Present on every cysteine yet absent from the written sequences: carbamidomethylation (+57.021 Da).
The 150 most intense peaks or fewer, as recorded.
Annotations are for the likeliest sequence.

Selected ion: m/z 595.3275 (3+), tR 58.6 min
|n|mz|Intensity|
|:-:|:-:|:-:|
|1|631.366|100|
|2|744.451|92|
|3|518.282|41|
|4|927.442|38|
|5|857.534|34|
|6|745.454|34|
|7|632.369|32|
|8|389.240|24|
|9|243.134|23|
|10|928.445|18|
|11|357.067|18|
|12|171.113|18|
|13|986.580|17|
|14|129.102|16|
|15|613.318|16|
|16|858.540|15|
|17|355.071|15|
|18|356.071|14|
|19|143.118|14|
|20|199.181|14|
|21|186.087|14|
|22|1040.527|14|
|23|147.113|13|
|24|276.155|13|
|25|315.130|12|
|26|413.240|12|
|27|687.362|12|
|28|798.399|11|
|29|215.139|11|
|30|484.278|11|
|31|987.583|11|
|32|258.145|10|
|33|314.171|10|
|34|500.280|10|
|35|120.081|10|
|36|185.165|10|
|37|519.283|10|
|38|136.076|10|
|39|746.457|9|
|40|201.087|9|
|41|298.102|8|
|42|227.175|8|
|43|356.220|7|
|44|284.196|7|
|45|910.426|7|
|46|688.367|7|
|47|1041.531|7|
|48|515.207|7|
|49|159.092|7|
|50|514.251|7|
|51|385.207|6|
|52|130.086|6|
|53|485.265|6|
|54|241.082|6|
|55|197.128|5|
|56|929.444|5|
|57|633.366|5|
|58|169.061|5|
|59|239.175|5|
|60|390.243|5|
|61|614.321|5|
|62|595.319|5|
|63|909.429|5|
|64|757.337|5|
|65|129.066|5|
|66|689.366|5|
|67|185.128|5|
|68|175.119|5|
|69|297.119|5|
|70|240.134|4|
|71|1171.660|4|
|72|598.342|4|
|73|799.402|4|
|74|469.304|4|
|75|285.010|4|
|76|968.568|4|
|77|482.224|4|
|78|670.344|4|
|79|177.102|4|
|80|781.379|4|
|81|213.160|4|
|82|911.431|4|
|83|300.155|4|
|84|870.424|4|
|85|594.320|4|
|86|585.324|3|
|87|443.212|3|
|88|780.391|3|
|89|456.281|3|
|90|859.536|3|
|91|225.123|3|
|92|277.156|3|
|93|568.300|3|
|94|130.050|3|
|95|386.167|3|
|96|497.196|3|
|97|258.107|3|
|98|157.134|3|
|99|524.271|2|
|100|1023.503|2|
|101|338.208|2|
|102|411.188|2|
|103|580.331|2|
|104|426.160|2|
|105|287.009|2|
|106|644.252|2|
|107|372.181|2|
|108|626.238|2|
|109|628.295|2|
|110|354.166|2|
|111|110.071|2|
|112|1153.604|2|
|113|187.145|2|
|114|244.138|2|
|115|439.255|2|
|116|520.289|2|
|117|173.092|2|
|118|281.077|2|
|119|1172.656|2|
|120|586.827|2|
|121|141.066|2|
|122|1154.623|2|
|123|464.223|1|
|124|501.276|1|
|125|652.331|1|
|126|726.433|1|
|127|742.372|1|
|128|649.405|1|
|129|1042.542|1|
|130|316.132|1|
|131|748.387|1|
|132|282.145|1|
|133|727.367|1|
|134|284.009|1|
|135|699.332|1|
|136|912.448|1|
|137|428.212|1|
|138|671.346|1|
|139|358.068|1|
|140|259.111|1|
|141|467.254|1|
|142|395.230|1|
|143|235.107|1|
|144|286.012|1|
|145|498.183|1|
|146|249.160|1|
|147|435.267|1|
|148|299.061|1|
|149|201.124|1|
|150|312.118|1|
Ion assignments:
* 147.113 = y_1 +K
* 276.155 = y_2 +E
* 389.240 = y_3 +L
* 518.282 = y_4 +E
* 631.366 = y_5 +L
* 744.451 = y_6 +L
* 857.534 = y_7 +L
* 986.580 = y_8 +E
* 1171.660 = y_10 +GQ
* 171.113 = b_2 +VA
* 284.196 = b_3 +L
* 413.240 = b_4 +E
* 484.278 = b_5 +A
* 613.318 = b_6 +E
* 670.344 = b_7 +G
* 798.399 = b_8 +Q
* 927.442 = b_9 +E
* 1040.527 = b_10 +L
* 1153.604 = b_11 +L
* 129.102 = y_1-H2O
* 130.086 = y_1-NH3
* 258.145 = y_2-H2O
* 726.433 = y_6-H2O
* 968.568 = y_8-H2O
* 1154.623 = y_10-NH3
* 395.230 = b_4-H2O
* 652.331 = b_7-H2O
* 780.391 = b_8-H2O
* 781.379 = b_8-NH3
* 909.429 = b_9-H2O
* 1023.503 = b_10-NH3
* 143.118 = a_2
* 456.281 = a_5
* 585.324 = a_6
* 157.134 = int. AL-CO
* 173.092 = int. EA-CO
* 185.128 = int. AL
* 186.087 = int. GQ
* 199.181 = int. LL-CO
* 201.087 = int. EA
* 215.139 = int. LE-CO
* 225.123 = int. LE-H2O
* 227.175 = int. LL
* 243.134 = int. LE
* 258.107 = int. QE
* 297.119 = int. EGQ-H2O
* 314.171 = int. ALE
* 315.130 = int. EGQ
* 338.208 = int. ELL-H2O
* 356.220 = int. ELL
* 385.207 = int. ALEA
* 386.167 = int. AEGQ
* 428.212 = int. GQEL
* 443.212 = int. LEAE
* 469.304 = int. ELLL
* 244.138 = int. LE+i
* 259.111 = int. QE+i
* 277.156 = y_2+i
* 316.132 = int. EGQ+i
* 390.243 = y_3+i
* 519.283 = y_4+i
* 520.289 = y_4+2i
* 614.321 = b_6+i
* 632.369 = y_5+i
* 633.366 = y_5+2i
* 671.346 = b_7+i
* 745.454 = y_6+i
* 746.457 = y_6+2i
* 799.402 = b_8+i
* 858.540 = y_7+i
* 859.536 = y_7+2i
* 928.445 = b_9+i
* 929.444 = b_9+2i
* 987.583 = y_8+i
* 1041.531 = b_10+i
* 1042.542 = b_10+2i
* 1172.656 = y_10+i
Best candidate: VALEAEGQELLLELEK
P(correct): 0.99
Chemical formula: C79H134N18O28; Calculated monoisotopic mass: 1782.9615 Da; Mass error: -0.5 ppm; Matched intensity: 75%; Protein match: Disintegrin and metalloproteinase domain-containing protein 33 (ADAM33, Q9BZ11); Order not shown by the fragments: V1-A2

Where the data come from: The sample was taken from Homo sapiens. Fragment ions were generated by HCD.